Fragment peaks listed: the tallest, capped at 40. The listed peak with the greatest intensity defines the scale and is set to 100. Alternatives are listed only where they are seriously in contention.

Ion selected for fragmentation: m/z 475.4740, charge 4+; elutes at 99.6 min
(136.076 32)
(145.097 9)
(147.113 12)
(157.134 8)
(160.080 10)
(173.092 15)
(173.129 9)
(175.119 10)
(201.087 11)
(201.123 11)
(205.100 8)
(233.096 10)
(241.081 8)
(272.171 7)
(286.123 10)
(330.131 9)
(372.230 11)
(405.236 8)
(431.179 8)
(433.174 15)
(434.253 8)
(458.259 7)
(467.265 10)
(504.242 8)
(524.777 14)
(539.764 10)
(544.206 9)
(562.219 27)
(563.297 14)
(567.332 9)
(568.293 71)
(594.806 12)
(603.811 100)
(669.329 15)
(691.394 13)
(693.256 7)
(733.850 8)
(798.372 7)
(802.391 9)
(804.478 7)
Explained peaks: 147.113 = y1; 434.253 = y3; 563.297 = y4; 691.394 = y5; 804.478 = y6; 467.265 = y7++; 524.777 = y8++; 568.293 = y9++; 603.811 = y10++; 669.329 = y11++; 733.850 = y12++; 798.372 = y13++; 233.096 = b2; 433.174 = b4; 562.219 = b5; 693.256 = b6; 458.259 = y7-H2O++; 594.806 = y10-H2O++; 286.123 = b3-H2O; 544.206 = b5-H2O; 205.100 = a2; 145.097 = internal TA-CO; 173.092 = internal TA; 201.087 = internal AE; 330.131 = internal AEE; 431.179 = internal TAEE
ID: MTAEEMASDELKEMRK [confident]
Chemical formula: C76H131N21O29S3
Calculated monoisotopic mass: 1897.8584 Da
Matched intensity: 75%
Cleavages seen: 13 of 15
Precursor neutral mass: 1897.867 Da

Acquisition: Sample species: Homo sapiens. For these spectra the fragmentation method was HCD.